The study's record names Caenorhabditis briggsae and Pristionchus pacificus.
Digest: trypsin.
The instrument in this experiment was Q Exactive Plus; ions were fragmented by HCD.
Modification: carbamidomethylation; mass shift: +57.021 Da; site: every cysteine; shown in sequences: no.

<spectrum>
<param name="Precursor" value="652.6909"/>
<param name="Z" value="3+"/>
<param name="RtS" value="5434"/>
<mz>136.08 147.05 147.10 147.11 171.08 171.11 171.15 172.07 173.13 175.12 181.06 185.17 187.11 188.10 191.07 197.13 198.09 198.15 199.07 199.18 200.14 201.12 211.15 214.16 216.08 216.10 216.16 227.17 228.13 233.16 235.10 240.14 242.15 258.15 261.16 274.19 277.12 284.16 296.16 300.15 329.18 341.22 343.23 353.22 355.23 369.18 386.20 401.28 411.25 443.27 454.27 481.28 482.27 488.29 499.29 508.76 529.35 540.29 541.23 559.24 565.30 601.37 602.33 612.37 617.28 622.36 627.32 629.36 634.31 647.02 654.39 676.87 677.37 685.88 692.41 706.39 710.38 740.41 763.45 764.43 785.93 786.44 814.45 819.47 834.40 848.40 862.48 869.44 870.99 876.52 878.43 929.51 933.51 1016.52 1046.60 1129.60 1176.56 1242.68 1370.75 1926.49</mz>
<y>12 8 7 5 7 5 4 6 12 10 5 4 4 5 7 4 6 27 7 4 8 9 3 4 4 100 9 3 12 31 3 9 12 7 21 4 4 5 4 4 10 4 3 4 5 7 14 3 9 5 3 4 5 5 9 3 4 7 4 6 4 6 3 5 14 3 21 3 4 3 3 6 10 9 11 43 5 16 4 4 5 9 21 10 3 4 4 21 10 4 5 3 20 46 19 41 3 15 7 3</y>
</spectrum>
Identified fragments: 171.11 int IG, 173.13 int SI-28, 175.12 y1, 188.10 a2, 198.09 b2-18, 199.07 b2-17, 199.18 int IL-28, 200.14 int NI-28, 201.12 int SI, 214.16 int IQ-28, 216.10 b2, 227.17 int IL, 228.13 int NI, 233.16 int LF-28, 240.14 int IGS-18, 242.15 int IQ, 258.15 int IGS, 261.16 int LF, 274.19 y2, 277.12 int FE, 329.18 b3, 355.23 int IQI, 369.18 b4-17, 386.20 b4, 411.25 y3, 508.76 y8^2, 540.29 y4, 565.30 y9^2, 627.32 y5, 647.02 prec-17^3, 676.87 y11-18^2, 677.37 y11-17^2, 685.88 y11^2, 740.41 y6, 785.93 y13^2, 814.45 y14^2, 862.48 y15-17^2, 869.44 y7, 870.99 y15^2, 1016.52 y8, 1129.60 y9, 1242.68 y10, 1370.75 y11
Possible sequences:
1) TNIGSIQILFELSEHVR	0.95
Mods: none
Formula: C87H142N24O27
Calculated monoisotopic mass: 1955.0476 Da
Share of listed intensity explained: 60%
Protein's organism: Pristionchus pacificus
Observed mass: 1955.051 Da
Order taken from the database: T1-N2, S5-I6